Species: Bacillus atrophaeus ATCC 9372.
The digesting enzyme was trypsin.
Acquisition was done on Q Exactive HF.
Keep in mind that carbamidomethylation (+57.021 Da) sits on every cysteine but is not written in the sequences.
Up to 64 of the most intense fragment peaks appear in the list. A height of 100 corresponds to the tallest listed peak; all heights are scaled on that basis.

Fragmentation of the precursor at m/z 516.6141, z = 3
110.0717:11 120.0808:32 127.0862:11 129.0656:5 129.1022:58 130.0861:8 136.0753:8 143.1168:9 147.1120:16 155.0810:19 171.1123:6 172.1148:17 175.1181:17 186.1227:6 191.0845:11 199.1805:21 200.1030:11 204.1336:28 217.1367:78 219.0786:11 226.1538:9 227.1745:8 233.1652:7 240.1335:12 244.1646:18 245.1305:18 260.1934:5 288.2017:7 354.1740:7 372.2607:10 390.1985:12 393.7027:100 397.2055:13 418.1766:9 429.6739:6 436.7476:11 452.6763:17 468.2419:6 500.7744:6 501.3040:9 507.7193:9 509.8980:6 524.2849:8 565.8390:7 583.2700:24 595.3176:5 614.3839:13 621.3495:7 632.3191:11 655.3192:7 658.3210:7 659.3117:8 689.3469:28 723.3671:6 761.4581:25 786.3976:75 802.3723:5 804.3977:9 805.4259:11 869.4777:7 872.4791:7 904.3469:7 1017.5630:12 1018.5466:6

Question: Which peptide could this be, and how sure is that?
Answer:
* M[Oxidation]AAQIGAQFLEKPK: near certain, 99%

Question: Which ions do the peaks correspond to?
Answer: F immonium 120.0808 | y1-H2O+ 129.1022 | y1-NH3+ 130.0861 | y1+ 147.1120 | b2-CH4SO+ 155.0810 | a2+ 191.0845 | b2+ 219.0786 | y2-H2O+ 226.1538 | y2+ 244.1646 | b4-CH4SO+ 354.1740 | y3+ 372.2607 | b4+ 418.1766 | y7-NH3++ 436.7476 | y9-NH3++ 500.7744 | y4+ 501.3040 | y10++ 565.8390 | b7-CH4SO+ 595.3176 | y5+ 614.3839 | y11-NH3++ 621.3495 | b7+ 659.3117 | y6+ 761.4581 | y7-NH3+ 872.4791 | y9+ 1017.5630
Probable co-eluting peptide: MLPGLEADGK (2+, m/z 515.77): y2+ 204.1336 | b2+ 245.1305 | y4+ 390.1985 | y6+ 632.3191 | y7+ 689.3469 | y8+ 786.3976